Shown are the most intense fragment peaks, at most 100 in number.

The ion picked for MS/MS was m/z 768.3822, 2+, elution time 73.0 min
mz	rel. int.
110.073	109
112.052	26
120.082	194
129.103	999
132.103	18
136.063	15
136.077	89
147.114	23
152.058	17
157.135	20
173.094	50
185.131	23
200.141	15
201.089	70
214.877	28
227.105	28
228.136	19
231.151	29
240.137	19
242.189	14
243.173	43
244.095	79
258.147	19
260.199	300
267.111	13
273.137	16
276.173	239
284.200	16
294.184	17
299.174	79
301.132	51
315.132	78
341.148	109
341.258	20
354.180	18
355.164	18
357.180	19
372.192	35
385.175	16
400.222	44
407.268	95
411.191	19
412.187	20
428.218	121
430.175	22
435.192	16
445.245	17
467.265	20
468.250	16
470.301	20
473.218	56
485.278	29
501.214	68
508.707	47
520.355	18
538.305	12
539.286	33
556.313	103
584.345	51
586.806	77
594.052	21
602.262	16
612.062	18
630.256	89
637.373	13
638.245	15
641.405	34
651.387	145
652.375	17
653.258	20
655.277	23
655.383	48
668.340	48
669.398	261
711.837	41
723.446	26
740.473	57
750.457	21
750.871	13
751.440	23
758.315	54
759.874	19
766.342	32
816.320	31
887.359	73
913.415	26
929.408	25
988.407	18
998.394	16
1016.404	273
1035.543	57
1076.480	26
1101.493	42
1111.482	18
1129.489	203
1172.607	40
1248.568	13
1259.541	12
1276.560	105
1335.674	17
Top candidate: AEYHEQEEIFKL
Assignment confidence: 99%
Close rivals: none found
PTMs: none
Formula: C70H102N16O23
Measured neutral mass: 1534.750 Da
Assigned peaks: {"132.103": "y1", "260.199": "y2", "407.268": "y3", "520.355": "y4", "1035.543": "y8", "1172.607": "y9", "586.806": "y9^2+", "1335.674": "y10", "668.340": "y10^2+", "201.089": "b2", "501.214": "b4", "630.256": "b5", "758.315": "b6", "887.359": "b7", "1016.404": "b8", "508.707": "b8^2+", "1129.489": "b9", "1276.560": "b10", "242.189": "y2-H2O", "243.173": "y2-NH3", "445.245": "y7-NH3^2+", "998.394": "b8-H2O", "1111.482": "b9-H2O", "1259.541": "b10-NH3", "173.094": "a2", "473.218": "a4", "602.262": "a5", "988.407": "a8", "1101.493": "a9", "1248.568": "a10", "430.175": "int(EYH)", "110.073": "imm. H", "120.082": "imm. F", "136.077": "imm. Y"}

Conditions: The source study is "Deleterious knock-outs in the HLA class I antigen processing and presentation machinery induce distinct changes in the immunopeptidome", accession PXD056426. organism=Homo sapiens. HLA-I complexes immunoprecipitated with cross-linked W6/32 antibody from 10^8 cells, C18 desalting, iRT spike-in; Easy-nLC 1200 with 450 mm C18 column, 120 min gradient, Q Exactive HF-X, DDA Top20 and DIA. The sample: strain: HAP1; material: cultured cells; extract: HLA class I immunopeptides (W6/32 immunoprecipitation). The peptides were analyzed without enzymatic digestion. Note that fragmentation was by HCD.